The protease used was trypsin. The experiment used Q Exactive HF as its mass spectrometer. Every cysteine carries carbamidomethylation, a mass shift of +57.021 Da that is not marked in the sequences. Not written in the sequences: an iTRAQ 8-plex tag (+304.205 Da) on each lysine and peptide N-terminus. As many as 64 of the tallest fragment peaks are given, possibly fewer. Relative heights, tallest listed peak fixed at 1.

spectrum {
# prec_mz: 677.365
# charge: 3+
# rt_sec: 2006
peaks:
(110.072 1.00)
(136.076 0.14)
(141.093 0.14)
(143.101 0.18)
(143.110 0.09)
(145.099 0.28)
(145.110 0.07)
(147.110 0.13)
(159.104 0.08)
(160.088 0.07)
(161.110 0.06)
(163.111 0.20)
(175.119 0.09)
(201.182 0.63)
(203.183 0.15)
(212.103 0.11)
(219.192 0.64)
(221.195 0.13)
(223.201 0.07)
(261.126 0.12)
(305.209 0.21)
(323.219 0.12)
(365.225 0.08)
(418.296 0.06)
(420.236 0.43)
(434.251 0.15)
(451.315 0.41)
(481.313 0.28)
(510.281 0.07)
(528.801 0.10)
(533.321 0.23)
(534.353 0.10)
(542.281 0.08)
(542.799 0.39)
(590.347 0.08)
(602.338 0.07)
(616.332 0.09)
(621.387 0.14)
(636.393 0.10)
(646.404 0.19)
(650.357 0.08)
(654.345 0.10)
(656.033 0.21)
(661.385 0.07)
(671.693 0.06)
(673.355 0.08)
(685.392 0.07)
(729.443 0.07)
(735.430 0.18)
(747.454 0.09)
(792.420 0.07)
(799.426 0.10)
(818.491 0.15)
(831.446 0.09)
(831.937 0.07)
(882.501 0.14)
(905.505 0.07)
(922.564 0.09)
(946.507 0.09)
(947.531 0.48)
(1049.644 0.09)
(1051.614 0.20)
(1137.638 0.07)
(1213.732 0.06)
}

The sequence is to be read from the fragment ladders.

The neutral mass is 2029.073 Da for the 3+ precursor at m/z 677.365.

Series: y; read from: C-terminus; start: water plus a proton (19.018):
y1 451.315: +432.297 = K(+304.21)
y3 685.392: +234.077 = tentatively M(+15.99) + S, order unknown
y4 799.426: +114.034 = N
From the last y ion to the intact peptide (MH+): 1230.65 = unidentified residues

From the N-terminus, the b series, with one proton (1.007) as its origin:
b1 420.236: +419.229 = D with the terminal +304.21
b2 533.321: +113.085 = L/I
b3 646.404: +113.083 = L/I
b4 747.454: +101.050 = T
b5 818.491: +71.037 = A
b6 947.531: +129.040 = E

The complement of y 799.426 lies 284.13 from b 947.531: tentatively F + H, order unknown

These steps get as far as DLLTAE{284.13}N{234.077}K, leaving the gaps open. L is written for L/I.

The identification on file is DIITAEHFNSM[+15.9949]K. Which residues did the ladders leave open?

HF accounts for the 284.13 gap (calc. 284.127).
SM[+15.9949] accounts for the 234.077 gap (calc. 234.067).
Whole peptide: calculated 2029.076 Da, measured 2029.073.

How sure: 0.99
Fragment ions: 110.072 -> imm. H; 947.531 -> b6+; 420.236 -> b1+; 451.315 -> y1+; 542.799 -> b7++; 533.321 -> b2+; 656.033 -> prec-CH4SO+++; 646.404 -> b3+; 735.430 -> y4-CH4SO+; 818.491 -> b5+; 882.501 -> y5-CH4SO+; 621.387 -> y3-CH4SO+; 799.426 -> y4+; 534.353 -> y2-CH4SO+; 747.454 -> b4+; 616.332 -> b8++; 542.281 -> y6++; 673.355 -> b9++; 729.443 -> b4-H2O+; 510.281 -> y6-CH4SO++; 685.392 -> y3+; 671.693 -> prec-NH3+++